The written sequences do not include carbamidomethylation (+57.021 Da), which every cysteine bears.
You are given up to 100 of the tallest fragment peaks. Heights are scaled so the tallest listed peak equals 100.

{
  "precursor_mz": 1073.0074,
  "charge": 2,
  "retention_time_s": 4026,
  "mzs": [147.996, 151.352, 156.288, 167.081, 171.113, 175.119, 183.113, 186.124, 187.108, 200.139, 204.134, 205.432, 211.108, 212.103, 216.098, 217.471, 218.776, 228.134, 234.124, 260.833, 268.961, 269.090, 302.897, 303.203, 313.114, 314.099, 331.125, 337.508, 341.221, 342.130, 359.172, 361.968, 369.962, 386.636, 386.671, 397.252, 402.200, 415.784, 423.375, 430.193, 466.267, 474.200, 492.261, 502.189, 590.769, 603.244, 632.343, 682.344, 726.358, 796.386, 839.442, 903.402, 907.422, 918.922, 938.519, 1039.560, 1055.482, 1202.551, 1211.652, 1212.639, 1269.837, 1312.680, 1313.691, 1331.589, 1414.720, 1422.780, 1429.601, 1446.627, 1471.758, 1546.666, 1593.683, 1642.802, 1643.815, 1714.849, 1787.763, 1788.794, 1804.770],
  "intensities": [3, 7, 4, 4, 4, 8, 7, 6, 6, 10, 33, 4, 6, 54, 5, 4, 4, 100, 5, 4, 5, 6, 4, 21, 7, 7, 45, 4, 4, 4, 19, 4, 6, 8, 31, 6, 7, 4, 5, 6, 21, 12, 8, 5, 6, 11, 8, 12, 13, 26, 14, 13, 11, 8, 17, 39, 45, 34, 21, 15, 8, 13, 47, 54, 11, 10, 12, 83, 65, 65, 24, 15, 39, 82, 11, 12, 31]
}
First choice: INIPNFDEFMQNSEYVGK, confident, 99%
PTMs: none | Mass error: +5.5 ppm | Share of listed intensity explained: 42% | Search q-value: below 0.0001 | From protein: LysM domain protein (FUT82_15720, A0A0B7H2T3) | Residues the ladder does not order: I1-N2, P4-N5, M10-Q11, S13-E14, G17-K18
Assignments:
186.124  y2-H2O
187.108  y2-NH3
200.139  a2
204.134  y2
211.108  b2-NH3
228.134  b2
303.203  y3
341.221  b3
359.172  internal PNF
466.267  y4
474.200  internal PNFD
603.244  internal PNFDE
682.344  y6
796.386  y7
907.422  y8-NH3
1055.482  y9
1202.551  y10
1331.589  y11
1429.601  y12-NH3
1446.627  y12
1593.683  y13
1787.763  y15-NH3
1804.770  y15
Probable second peptide in the scan: TNDVAGDGTTTATVLAYSMVR [z=2] - y1 175.119, b2 216.098, b3 331.125, b4 430.193, y4 492.261, y6 726.358, y7 839.442, y8 938.519, y9 1039.560, y11 1211.652, y16 1642.802

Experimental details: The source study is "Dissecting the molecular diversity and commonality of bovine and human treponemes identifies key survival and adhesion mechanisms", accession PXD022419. Sample details: organism: Treponema phagedenis; material: cell pellet. Protease used: trypsin. The mass spectrometer used for acquisition was Q Exactive.